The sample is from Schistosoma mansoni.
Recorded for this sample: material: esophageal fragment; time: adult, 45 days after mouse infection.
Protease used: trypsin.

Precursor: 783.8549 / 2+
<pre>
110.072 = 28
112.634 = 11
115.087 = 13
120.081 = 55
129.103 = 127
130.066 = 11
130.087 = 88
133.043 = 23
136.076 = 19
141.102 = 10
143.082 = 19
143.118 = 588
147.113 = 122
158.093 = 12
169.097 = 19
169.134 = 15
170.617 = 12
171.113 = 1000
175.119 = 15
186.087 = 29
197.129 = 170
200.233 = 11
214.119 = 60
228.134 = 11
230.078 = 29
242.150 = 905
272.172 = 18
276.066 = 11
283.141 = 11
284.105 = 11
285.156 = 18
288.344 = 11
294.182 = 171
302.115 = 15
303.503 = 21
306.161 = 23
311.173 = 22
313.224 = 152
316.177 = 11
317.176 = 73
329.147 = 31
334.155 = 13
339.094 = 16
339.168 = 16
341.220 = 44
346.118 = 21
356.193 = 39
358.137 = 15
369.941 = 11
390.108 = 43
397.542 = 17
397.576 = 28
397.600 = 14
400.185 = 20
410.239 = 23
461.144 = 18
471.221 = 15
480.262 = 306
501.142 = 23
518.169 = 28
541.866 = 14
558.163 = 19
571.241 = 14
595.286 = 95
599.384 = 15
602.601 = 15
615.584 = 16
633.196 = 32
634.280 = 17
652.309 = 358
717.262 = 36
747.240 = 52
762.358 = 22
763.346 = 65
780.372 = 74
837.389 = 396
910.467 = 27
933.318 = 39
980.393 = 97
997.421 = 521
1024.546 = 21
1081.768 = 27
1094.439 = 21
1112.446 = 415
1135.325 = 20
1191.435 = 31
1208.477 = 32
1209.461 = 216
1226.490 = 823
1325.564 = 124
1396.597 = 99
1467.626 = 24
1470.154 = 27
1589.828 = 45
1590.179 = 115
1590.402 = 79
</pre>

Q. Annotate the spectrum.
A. [(147.113, "y1"), (294.182, "y2"), (480.262, "y3"), (595.286, "y4"), (652.309, "y5"), (780.372, "y6"), (837.389, "y7"), (997.421, "y8"), (1112.446, "y9"), (1226.490, "y10"), (1325.564, "y11"), (1396.597, "y12"), (1467.626, "y13"), (171.113, "b2"), (242.150, "b3"), (341.220, "b4"), (129.103, "y1-H2O"), (130.087, "y1-NH3"), (762.358, "y6-H2O"), (763.346, "y6-NH3"), (980.393, "y8-NH3"), (1094.439, "y9-H2O"), (1208.477, "y10-H2O"), (1209.461, "y10-NH3"), (143.118, "a2"), (313.224, "a4"), (115.087, "int. AA-CO"), (143.082, "int. AA"), (158.093, "int. GQ-CO"), (186.087, "int. GQ"), (214.119, "int. VN"), (230.078, "int. ND"), (276.066, "int. DC(+57.02)"), (285.156, "int. AVN"), (302.115, "int. DW"), (306.161, "int. WF-CO"), (329.147, "int. VND"), (334.155, "int. WF"), (346.118, "int. C(+57.02)GQ"), (356.193, "int. AAVN"), (358.137, "int. GQGD"), (390.108, "int. NDC(+57.02)"), (400.185, "int. AVND"), (461.144, "int. DC(+57.02)GQ"), (120.081, "imm. F"), (133.043, "imm. C(cam)")]

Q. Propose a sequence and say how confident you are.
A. VAAVNDC(+57.02)GQGDWFK (very high)

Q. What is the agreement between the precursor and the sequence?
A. The computed m/z is 783.8539; the error is therefore +1.3 ppm.

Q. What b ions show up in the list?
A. b2, b3 and b4.

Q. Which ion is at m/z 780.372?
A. m/z 780.372 corresponds to y6, i.e. the last 6 residues (QGDWFK), charge 1+.

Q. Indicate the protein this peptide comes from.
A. non-specific serine/threonine protein kinase (A0A5K4ELN3), residues 4959 to 4972 (shared; other genes: 1).